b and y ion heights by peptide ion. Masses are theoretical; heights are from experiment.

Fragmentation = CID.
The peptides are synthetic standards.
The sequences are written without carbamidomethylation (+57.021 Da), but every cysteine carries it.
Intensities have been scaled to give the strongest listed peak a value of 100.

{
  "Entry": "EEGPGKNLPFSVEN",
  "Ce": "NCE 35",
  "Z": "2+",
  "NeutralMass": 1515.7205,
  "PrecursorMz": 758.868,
  "msms": [[262.103, 6, "y2"], [316.114, 3, "b3"], [361.172, 3, "y3"], [413.167, 2, "b4"], [448.204, 4, "y4"], [524.277, 2, "y9++"], [535.269, 2, "b10++"], [552.788, 2, "y10++"], [578.785, 3, "b11++"], [595.272, 5, "y5"], [598.283, 4, "b6"], [601.314, 7, "y11++"], [628.320, 7, "b12++"], [629.825, 39, "y12++"], [692.325, 100, "y6"], [694.346, 18, "y13++"], [712.326, 6, "b7"], [805.409, 5, "y7"], [825.410, 40, "b8"], [919.452, 5, "y8"], [922.463, 3, "b9"], [1047.547, 3, "y9"], [1069.531, 11, "b10"], [1104.568, 1, "y10"], [1156.563, 7, "b11"], [1201.621, 2, "y11"], [1255.632, 25, "b12"], [1258.643, 2, "y12"], [1384.674, 1, "b13"]]
}

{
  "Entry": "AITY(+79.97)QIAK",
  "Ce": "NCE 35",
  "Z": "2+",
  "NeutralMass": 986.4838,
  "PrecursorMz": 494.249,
  "msms": [[147.113, 2, "y1"], [185.128, 16, "b2"], [218.150, 2, "y2"], [286.176, 2, "b3"], [331.234, 1, "y3"], [402.189, 17, "y6++"], [458.731, 4, "y7++"], [459.293, 2, "y4"], [657.264, 1, "b5"], [702.322, 10, "y5"], [770.348, 3, "b6"], [803.370, 100, "y6"], [841.386, 9, "b7"]]
}

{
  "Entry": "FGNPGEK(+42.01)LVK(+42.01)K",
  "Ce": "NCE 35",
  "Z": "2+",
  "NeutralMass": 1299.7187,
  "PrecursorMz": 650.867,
  "msms": [[205.097, 5, "b2"], [317.218, 65, "y2"], [319.140, 17, "b3"], [414.763, 1, "y6++"], [416.287, 24, "y3"], [443.227, 4, "b8++"], [473.214, 2, "b5"], [491.800, 100, "y8++"], [492.761, 3, "b9++"], [529.371, 22, "y4"], [548.822, 34, "y9++"], [577.332, 8, "y10++"], [577.814, 8, "b10++"], [602.257, 14, "b6"], [699.476, 25, "y5"], [772.362, 13, "b7"], [828.519, 10, "y6"], [885.540, 34, "y7"], [982.593, 94, "y8"], [984.515, 76, "b9"], [1096.636, 5, "y9"], [1153.658, 4, "y10"], [1154.620, 3, "b10"]]
}

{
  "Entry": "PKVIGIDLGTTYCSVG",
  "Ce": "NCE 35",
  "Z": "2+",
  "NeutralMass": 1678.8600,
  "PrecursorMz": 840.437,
  "msms": [[262.140, 2, "y3"], [325.223, 12, "b3"], [418.766, 1, "b8++"], [422.170, 15, "y4"], [438.307, 19, "b4"], [447.276, 1, "b9++"], [495.329, 14, "b5"], [548.324, 2, "b11++"], [585.234, 8, "y5"], [608.413, 100, "b6"], [629.856, 11, "b12++"], [686.281, 9, "y6"], [709.871, 20, "b13++"], [723.440, 81, "b7"], [753.387, 33, "b14++"], [787.329, 14, "y7"], [791.911, 16, "y15++"], [802.921, 84, "b15++"], [844.351, 4, "y8"], [893.545, 18, "b9"], [957.435, 52, "y9"], [994.593, 35, "b10"], [1072.462, 36, "y10"], [1095.641, 25, "b11"], [1185.546, 5, "y11"], [1242.567, 24, "y12"], [1258.704, 35, "b12"], [1355.651, 17, "y13"], [1418.735, 12, "b13"], [1454.720, 5, "y14"], [1505.767, 5, "b14"]]
}

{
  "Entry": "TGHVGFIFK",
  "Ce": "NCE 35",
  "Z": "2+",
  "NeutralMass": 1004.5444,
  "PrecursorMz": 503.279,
  "msms": [[147.113, 1, "y1"], [277.670, 2, "y4++"], [294.181, 6, "y2"], [296.135, 13, "b3"], [395.204, 10, "b4"], [407.265, 2, "y3"], [424.245, 100, "y7++"], [452.225, 7, "b5"], [554.334, 3, "y4"], [599.294, 2, "b6"], [611.355, 26, "y5"], [710.424, 20, "y6"], [712.378, 7, "b7"], [847.482, 2, "y7"], [859.446, 6, "b8"]]
}

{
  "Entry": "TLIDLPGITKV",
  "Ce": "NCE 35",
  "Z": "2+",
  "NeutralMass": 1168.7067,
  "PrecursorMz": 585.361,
  "msms": [[215.139, 24, "b2"], [246.181, 5, "y2"], [328.223, 9, "b3"], [347.229, 10, "y3"], [443.250, 11, "b4"], [460.313, 2, "y4"], [478.295, 15, "y9++"], [517.334, 5, "y5"], [526.821, 18, "b10++"], [534.837, 2, "y10++"], [556.334, 100, "b5"], [614.387, 43, "y6"], [653.387, 2, "b6"], [710.408, 1, "b7"], [727.471, 12, "y7"], [823.492, 10, "b8"], [842.498, 41, "y8"], [924.540, 10, "b9"], [955.582, 62, "y9"], [1052.635, 1, "b10"]]
}